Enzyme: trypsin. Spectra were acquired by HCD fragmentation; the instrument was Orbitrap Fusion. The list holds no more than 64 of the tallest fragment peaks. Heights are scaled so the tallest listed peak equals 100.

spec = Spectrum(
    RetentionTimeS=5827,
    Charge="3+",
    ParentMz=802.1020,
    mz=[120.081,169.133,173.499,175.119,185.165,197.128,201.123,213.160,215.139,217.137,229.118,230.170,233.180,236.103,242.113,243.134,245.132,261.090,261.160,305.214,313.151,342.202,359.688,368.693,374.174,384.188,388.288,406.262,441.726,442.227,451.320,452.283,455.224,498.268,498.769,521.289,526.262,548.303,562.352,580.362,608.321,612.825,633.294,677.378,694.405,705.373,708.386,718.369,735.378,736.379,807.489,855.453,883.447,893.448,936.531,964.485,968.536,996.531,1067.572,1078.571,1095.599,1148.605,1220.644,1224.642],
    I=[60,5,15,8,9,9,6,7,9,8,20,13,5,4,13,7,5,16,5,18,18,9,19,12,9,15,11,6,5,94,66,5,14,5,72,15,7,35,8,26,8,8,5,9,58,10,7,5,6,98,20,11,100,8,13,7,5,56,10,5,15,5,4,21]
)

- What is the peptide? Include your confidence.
  (tmtpro)-TDSQFLVEIMEINEK(tmtpro) (near certain, 99%)

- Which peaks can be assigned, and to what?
  120.081 [F immonium] | 185.165 [internal LV-CO] | 201.123 [internal VE-CO] | 213.160 [internal LV] | 215.139 [internal EI-CO] | 217.137 [internal IM-CO] | 229.118 [internal VE] | 243.134 [internal EI] | 245.132 [internal IM] | 261.090 [internal ME] | 261.160 [internal FL] | 305.214 [intact tag] | 342.202 [internal LVE] | 374.174 [internal EIM] | 406.262 [b1] | 451.320 [y1] | 521.289 [b2] | 562.352 [y2-H2O] | 580.362 [y2] | 608.321 [b3] | 677.378 [y3-NH3] | 694.405 [y3] | 708.386 [a4] | 718.369 [b4-H2O] | 736.379 [b4] | 807.489 [y4] | 855.453 [a5] | 883.447 [b5] | 936.531 [y5] | 968.536 [a6] | 996.531 [b6] | 1067.572 [y6] | 1078.571 [b7-NH3] | 1095.599 [b7] | 1224.642 [b8]

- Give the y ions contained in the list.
  y1, y2, y3, y4, y5 and y6.

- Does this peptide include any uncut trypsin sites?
  Zero.

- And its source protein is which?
  HscB mitochondrial iron-sulfur cluster co-chaperone (Hscb, A0A8I6A2K9), residues 156 to 170.

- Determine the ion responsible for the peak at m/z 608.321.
  Ion b3 is the peak at m/z 608.321: the first 3 residues (TDS), charge 1+.